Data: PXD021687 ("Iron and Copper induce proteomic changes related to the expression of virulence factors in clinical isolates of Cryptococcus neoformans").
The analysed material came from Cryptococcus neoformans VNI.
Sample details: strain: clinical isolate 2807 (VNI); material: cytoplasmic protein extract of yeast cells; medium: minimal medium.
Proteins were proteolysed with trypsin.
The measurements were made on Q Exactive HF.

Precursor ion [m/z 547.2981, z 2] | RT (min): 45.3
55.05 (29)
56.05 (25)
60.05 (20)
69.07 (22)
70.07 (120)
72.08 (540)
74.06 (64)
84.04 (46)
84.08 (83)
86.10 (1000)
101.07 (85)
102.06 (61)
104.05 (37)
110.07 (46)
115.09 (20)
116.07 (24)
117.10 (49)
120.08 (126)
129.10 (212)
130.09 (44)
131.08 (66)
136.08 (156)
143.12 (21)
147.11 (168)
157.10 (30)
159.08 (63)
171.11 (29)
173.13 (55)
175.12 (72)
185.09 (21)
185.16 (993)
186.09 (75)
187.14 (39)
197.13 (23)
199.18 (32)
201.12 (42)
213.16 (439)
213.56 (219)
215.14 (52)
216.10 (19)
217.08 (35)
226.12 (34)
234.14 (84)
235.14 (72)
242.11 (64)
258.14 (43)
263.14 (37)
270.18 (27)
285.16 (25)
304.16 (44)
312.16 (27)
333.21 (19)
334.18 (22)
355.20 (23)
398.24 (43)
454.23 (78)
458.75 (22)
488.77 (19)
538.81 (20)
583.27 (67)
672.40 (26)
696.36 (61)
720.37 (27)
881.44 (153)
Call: IVGQIEGYSK [0.99]
Bond coverage: 7 of 9 | Neutral mass: 1092.582 Da
Fragment assignments: 60.05 = imm S; 72.08 = imm V; 84.04 = imm E-H2O; 84.08 = imm K-NH3; 86.10 = imm L/I; 101.07 = imm Q; 102.06 = imm E; 129.10 = y1-H2O; 130.09 = y1-NH3; 136.08 = imm Y; 147.11 = y1; 157.10 = internal-VG; 185.16 = a2; 186.09 = internal-GQ; 213.16 = b2; 234.14 = y2; 270.18 = b3; 285.16 = internal-VGQ; 398.24 = b4; 454.23 = y4; 583.27 = y5; 696.36 = y6; 881.44 = y8